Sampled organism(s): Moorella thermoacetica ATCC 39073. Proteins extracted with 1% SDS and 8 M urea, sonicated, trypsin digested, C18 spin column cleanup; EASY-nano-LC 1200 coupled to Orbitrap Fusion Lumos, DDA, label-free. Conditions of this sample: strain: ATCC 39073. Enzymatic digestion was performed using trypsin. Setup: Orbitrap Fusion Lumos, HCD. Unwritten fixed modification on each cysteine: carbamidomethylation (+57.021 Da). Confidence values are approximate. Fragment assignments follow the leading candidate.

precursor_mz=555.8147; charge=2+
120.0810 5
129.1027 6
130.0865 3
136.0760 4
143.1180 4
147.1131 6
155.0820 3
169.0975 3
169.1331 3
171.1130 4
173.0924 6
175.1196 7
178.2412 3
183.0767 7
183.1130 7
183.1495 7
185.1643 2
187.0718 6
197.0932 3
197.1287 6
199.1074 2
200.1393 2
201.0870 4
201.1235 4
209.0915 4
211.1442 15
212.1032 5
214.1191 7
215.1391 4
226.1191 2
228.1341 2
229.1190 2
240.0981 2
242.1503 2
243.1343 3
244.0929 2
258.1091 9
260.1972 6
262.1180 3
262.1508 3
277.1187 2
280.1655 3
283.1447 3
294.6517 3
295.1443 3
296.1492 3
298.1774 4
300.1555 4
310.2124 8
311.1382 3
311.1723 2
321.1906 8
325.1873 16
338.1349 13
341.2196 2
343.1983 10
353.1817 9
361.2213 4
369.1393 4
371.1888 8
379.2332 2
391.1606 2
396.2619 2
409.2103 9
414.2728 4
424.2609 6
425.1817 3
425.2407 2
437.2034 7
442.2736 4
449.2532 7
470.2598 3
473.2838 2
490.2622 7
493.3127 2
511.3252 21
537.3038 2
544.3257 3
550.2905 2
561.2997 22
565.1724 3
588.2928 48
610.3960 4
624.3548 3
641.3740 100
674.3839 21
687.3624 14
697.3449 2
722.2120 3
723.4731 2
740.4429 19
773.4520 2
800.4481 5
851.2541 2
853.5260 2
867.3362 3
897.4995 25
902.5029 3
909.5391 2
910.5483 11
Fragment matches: y_1 +R (175.12); y_5 (473.28); y_6 +A (544.33); y_7 +P (641.37); y_7(2+) (321.19); y_8 +V (740.44); y_9 +L (853.53); y_10 +G (910.55); b_2 +EA (201.09); b_3 +G (258.11); b_4 +L (371.19); b_5 +V (470.26); b_2-H2O (183.08); b_3-H2O (240.10); b_4-H2O (353.18); a_2 (173.09); a_4 (343.20); internal PAG (226.12); internal GLG (228.13); internal AGL (242.15); internal LVP (310.21); internal VPAG (325.19); internal AGLV (341.22)
Peptide matches:
1. EAGLVPAGLGAR	good
PTMs: none | Molecular formula: C48H83N15O15 | Calculated monoisotopic mass: 1109.6193 Da | Error: -4.0 ppm | Precursor neutral mass: 1109.615 Da
Further peaks fit a co-eluting peptide: EAGELVPPGLK (2+), giving y_1 (147.11); y_2 (260.20); y_4 (414.27); y_5 (511.33); y_6 (610.40); y_7 (723.47); y_9 (909.54)